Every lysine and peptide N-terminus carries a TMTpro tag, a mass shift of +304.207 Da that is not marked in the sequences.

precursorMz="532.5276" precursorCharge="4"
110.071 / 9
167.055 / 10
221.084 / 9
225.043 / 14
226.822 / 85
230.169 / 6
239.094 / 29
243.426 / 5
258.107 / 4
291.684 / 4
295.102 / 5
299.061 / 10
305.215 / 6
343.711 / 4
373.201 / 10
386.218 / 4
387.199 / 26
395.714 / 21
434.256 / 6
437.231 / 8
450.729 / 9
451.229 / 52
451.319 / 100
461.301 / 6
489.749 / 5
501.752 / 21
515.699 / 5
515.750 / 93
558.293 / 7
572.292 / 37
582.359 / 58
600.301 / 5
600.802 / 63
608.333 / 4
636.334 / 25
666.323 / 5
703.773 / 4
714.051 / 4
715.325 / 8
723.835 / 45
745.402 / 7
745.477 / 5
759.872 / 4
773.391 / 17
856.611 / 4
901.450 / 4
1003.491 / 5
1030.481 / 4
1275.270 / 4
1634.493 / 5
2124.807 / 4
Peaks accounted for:
* 110.07 = immonium H
* 258.11 = int. QE
* 291.68 = y2^2
* 305.22 = whole tag
* 387.20 = b4^2
* 434.26 = b1
* 451.23 = b5^2
* 451.32 = y1
* 515.75 = b6^2
* 572.29 = b7^2
* 582.36 = y2
* 600.80 = b8^2
* 608.33 = a3
* 636.33 = b3
* 666.32 = b9^2
* 715.33 = b10-NH3^2
* 723.84 = b10^2
* 745.40 = a4
* 773.39 = b4
* 901.45 = b5
Likeliest peptide: EMAHQELGMDVMK
Estimated probability: 99%
Chemical formula: C78[13C]14H153N19[15N]4O27S3; Calculated mass: 2126.0819 Da; Matched intensity: 64%; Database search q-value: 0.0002; Species: Bdellovibrio bacteriovorus; Precursor neutral mass: 2126.081 Da

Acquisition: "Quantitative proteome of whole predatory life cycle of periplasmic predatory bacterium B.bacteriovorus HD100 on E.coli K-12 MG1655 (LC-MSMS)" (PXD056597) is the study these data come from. The sample comes from Bdellovibrio bacteriovorus HD100. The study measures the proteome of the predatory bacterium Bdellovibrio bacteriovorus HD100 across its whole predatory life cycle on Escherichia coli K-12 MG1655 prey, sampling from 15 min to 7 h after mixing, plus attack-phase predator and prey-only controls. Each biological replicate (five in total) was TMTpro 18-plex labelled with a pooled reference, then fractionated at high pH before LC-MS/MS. Sample conditions: strain: HD100 and K-12 MG1655; material: cell pellet; genotype: wild type; medium: Ca/HEPES buffer. Digestion enzyme: trypsin. The spectra were recorded on Orbitrap Fusion Lumos.